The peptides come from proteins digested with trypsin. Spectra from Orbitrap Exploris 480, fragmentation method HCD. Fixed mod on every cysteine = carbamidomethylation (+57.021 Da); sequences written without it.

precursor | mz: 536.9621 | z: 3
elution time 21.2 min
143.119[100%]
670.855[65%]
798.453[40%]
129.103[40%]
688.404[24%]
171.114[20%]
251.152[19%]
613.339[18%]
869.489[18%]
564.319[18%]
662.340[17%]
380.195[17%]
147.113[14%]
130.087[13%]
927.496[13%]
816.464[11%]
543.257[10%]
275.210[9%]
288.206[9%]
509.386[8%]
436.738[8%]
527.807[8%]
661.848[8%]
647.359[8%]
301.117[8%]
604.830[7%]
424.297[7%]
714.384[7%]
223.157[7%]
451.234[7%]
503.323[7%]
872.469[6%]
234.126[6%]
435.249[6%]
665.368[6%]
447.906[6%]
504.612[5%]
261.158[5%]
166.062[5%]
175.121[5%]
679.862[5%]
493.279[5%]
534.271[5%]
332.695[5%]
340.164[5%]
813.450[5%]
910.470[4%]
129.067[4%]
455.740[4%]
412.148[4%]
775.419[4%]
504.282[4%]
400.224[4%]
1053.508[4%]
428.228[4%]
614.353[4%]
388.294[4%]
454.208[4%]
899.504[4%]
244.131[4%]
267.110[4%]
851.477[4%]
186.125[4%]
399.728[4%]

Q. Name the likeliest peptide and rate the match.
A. LHELATQQGQDLKK (high, 99%)

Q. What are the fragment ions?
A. [(147.11, "y_1"), (275.21, "y_2"), (388.29, "y_3"), (503.32, "y_4"), (688.40, "y_6"), (816.46, "y_7"), (251.15, "b_2"), (380.20, "b_3"), (493.28, "b_4"), (564.32, "b_5"), (665.37, "b_6"), (129.10, "y_1-H2O"), (130.09, "y_1-NH3"), (614.35, "y_5-NH3"), (798.45, "y_7-H2O"), (399.73, "y_7-H2O++"), (400.22, "y_7-NH3++"), (927.50, "y_8-NH3"), (647.36, "b_6-H2O"), (775.42, "b_7-H2O"), (223.16, "a_2"), (267.11, "int. HE"), (301.12, "int. GQD"), (451.23, "int. HELA")]

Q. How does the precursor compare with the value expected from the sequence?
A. Computed m/z 536.9616, giving +0.8 ppm error.

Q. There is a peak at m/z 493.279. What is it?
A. What appears at m/z 493.279 is b_4, namely the first 4 residues (LHEL), charge 1+.

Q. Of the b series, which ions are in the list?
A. b2, b3, b4, b5 and b6.